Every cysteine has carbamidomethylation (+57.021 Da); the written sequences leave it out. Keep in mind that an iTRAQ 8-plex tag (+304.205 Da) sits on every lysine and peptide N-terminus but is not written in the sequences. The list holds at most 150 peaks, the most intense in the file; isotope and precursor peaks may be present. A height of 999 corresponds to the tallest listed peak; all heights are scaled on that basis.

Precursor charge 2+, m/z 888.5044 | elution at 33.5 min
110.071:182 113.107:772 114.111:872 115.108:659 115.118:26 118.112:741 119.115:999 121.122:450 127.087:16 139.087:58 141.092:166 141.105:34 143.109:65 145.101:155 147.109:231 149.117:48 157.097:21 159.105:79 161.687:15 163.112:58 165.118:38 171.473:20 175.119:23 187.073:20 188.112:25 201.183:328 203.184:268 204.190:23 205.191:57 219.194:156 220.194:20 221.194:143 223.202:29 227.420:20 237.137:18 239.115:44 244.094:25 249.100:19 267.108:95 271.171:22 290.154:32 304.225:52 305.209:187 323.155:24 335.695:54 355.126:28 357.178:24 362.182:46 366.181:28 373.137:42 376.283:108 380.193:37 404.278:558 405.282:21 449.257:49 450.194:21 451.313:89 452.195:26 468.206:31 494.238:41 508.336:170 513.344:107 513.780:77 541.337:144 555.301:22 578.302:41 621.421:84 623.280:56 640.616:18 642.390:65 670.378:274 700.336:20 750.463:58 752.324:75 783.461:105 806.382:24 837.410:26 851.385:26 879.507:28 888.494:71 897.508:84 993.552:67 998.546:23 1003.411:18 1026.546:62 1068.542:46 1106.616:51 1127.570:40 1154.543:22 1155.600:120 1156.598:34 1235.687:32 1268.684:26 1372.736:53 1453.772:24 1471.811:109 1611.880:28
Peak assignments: 451.31 -> y1 +K, 508.34 -> y2 +G, 621.42 -> y3 +I, 750.46 -> y4 +E, 879.51 -> y5 +E, 993.55 -> y6 +N, 1106.62 -> y7 +L, 1235.69 -> y8 +E, 1372.74 -> y9 +H, 404.28 -> b1 +V, 541.34 -> b2 +H, 670.38 -> b3 +E, 783.46 -> b4 +L, 897.51 -> b5 +N, 449.26 -> b5++, 1026.55 -> b6 +E, 513.78 -> b6++, 1155.60 -> b7 +E, 578.30 -> b7++, 1268.68 -> b8 +I, 376.28 -> a1, 513.34 -> a2, 642.39 -> a3, 239.12 -> internal HE-CO, 244.09 -> internal NE, 249.10 -> internal HE-H2O, 267.11 -> internal HE, 355.13 -> internal NEE-H2O, 357.18 -> internal ELN, 362.18 -> internal HEL-H2O, 373.14 -> internal NEE, 380.19 -> internal HEL, 494.24 -> internal HELN, 110.07 -> imm H, 305.21 -> tag ion, 113.11 -> reporter ion, 114.11 -> reporter ion, 115.11 -> reporter ion, 115.12 -> reporter ion, 118.11 -> reporter ion, 119.12 -> reporter ion, 121.12 -> reporter ion, 405.28 -> b1 M+1, 1156.60 -> b7 M+1
Likeliest peptide: VHELNEEIGK (99%)
Mass error: -5.4 ppm | Share of listed intensity explained: 72% | Stretches of unproven order: none

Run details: Taxon: Capra hircus. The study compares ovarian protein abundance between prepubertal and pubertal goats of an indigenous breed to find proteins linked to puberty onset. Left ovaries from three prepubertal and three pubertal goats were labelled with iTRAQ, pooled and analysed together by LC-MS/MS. Sample conditions: strain: Anhui white goat; material: ovary; itraq mix: prepubertal and pubertal ovaries. Protein digestion was performed with trypsin. Data were collected on Q Exactive HF.